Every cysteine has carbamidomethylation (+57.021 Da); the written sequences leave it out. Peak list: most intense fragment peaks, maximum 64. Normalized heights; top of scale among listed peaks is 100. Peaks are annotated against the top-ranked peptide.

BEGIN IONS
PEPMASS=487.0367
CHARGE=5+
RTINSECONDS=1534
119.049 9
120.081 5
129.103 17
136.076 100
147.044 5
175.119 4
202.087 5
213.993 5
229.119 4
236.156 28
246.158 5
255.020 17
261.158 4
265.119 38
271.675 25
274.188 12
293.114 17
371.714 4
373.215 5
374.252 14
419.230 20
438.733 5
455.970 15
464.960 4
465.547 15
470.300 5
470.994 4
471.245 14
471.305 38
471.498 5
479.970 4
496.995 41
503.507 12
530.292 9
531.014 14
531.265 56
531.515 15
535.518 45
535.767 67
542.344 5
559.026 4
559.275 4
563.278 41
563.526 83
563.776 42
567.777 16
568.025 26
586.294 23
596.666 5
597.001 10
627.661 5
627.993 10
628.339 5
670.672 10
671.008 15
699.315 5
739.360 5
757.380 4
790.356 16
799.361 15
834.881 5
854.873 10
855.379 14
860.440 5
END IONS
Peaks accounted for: 175.119 is y1; 246.158 is y2; 374.252 is y3; 471.305 is y4; 236.156 is y4++; 542.344 is y5; 271.675 is y5++; 371.714 is y7++; 628.339 is y11++; 419.230 is y11+++; 627.661 is y16+++; 670.672 is y17+++; 293.114 is b2; 265.119 is a2; 136.076 is imm. Y; 627.993 is y16+++ isotope; 671.008 is y17+++ isotope
Leading candidate: YEEEERPNEIREDAEAPKAR - high, 99%
Elemental formula: C101H159N31O39; Precursor error: +2.5 ppm; Explained intensity: 31%; Cleavages seen: 10 of 19; Protein: CXADR-like membrane protein (CLMP, Q9H6B4); Position in protein: 264-283; Order taken from the database: Y1-E2, E5-E9, I10-D13, A14-E15

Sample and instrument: Species of origin: Homo sapiens. The digesting enzyme was trypsin. Ion dissociation was performed by HCD.